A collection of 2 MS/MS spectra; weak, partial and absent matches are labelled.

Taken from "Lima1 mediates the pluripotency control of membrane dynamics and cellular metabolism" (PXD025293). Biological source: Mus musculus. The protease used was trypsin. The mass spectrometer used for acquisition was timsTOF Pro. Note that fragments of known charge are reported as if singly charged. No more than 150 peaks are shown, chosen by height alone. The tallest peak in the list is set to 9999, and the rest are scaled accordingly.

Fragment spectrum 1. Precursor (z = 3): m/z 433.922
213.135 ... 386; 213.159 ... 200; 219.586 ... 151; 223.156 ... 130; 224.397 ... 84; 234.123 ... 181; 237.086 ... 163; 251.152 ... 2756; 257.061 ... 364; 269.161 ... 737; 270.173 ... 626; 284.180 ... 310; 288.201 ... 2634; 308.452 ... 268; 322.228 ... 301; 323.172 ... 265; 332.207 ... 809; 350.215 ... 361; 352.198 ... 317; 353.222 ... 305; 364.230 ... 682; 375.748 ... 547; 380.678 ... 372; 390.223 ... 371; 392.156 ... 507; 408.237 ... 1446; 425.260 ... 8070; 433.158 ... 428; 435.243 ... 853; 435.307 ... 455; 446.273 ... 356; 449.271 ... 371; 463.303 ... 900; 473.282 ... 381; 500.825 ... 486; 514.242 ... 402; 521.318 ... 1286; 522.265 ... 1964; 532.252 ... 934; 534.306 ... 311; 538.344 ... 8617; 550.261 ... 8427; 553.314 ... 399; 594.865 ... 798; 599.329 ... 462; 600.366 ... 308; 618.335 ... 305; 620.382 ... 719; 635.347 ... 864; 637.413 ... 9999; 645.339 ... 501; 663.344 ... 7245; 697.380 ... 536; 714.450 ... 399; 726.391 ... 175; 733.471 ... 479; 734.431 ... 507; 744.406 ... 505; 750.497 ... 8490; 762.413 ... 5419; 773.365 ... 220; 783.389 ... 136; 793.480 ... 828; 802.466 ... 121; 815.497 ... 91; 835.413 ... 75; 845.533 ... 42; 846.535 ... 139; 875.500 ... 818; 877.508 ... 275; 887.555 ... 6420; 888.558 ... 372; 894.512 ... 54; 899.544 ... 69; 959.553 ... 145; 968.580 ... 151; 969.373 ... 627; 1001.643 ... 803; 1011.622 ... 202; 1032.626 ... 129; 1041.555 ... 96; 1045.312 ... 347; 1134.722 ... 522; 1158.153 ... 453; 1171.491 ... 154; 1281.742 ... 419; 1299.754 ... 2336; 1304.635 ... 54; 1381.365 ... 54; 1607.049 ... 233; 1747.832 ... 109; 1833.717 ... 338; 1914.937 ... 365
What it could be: no confident match
Neutral mass: 1298.744 Da

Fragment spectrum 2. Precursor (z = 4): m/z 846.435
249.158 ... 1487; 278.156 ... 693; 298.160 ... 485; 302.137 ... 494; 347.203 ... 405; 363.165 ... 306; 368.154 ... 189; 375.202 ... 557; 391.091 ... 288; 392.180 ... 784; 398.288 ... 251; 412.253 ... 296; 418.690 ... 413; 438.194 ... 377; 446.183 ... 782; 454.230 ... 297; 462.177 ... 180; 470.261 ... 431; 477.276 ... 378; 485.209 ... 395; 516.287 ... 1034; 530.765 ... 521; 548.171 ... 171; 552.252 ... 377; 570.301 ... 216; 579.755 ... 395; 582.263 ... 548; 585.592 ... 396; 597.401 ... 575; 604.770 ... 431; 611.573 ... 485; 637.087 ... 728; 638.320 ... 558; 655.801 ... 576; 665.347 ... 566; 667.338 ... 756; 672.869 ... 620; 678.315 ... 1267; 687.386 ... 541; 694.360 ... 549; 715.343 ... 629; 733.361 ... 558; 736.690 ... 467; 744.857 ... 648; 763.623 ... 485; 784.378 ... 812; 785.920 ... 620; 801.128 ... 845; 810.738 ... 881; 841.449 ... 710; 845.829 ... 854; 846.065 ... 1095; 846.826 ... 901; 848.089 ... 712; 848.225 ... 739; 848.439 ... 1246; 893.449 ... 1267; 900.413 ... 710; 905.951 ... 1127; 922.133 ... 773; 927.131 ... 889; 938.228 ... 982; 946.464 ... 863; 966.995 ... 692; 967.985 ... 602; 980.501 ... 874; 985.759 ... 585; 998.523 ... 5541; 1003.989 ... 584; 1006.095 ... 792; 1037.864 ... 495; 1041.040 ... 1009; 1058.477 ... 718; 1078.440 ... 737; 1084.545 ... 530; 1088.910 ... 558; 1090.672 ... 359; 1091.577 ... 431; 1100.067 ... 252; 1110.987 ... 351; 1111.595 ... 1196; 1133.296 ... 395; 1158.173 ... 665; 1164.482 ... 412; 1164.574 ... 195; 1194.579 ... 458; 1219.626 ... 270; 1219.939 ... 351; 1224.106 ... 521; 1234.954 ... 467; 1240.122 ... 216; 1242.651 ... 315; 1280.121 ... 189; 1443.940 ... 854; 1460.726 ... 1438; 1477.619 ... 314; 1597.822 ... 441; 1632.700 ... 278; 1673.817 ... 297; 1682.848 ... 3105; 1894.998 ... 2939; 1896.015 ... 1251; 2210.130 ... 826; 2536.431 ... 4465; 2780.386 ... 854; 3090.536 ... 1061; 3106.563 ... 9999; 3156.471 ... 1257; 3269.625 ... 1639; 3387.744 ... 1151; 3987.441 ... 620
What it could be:
- LYDLVM[Oxidation]THALEWPSLTAQWLPDVTRPEGK, probability 0.90
PTMs: oxidation on M6
Calculated monoisotopic mass: 3381.7067 Da
Intensity explained: 38%
Protein: Histone-binding protein RBBP4 (Rbbp4, Q60972)
Neutral mass: 3381.711 Da
Matched peaks: a2 at 249.158, b3 at 392.180, internal PSLTA at 470.261, b9^2+ at 530.765, y6 at 687.386, y18^3+ at 694.360, b6-18 at 733.361, b12^2+ at 744.857, b13-18^2+ at 784.378, b15^2+ at 893.449, y24^3+ at 927.131, y9-18 at 980.501, y9 at 998.523, y18^2+ at 1041.040, y10 at 1111.595, y14 at 1597.822, y17 at 1894.998, y17 M+1 at 1896.015, y19 at 2210.130, b24-17 at 2780.386, y27 at 3106.563, y28 at 3269.625